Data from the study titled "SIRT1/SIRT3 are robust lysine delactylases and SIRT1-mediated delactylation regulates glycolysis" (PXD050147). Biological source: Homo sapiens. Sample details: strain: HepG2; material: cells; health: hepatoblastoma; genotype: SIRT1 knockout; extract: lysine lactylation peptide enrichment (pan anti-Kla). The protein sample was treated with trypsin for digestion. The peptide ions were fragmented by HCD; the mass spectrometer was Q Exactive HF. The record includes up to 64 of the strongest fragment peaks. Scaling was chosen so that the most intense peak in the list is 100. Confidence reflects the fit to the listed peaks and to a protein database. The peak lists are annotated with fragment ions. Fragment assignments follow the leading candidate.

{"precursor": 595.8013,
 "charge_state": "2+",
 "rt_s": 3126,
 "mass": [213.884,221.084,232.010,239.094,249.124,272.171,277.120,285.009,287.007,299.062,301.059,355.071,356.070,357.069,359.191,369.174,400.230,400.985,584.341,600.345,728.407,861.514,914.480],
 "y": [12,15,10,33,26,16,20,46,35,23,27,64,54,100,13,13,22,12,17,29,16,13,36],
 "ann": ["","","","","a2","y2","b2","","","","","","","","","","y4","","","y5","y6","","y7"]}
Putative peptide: FEWQK[+72.0211]GAPR, 0.90
PTMs: lactylation on K5
Calculated monoisotopic mass: 1189.5880 Da
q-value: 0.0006
Protein match: Corepressor interacting with RBPJ 1 (CIR1, Q86X95)
Protein positions: 96-104
Organism: Homo sapiens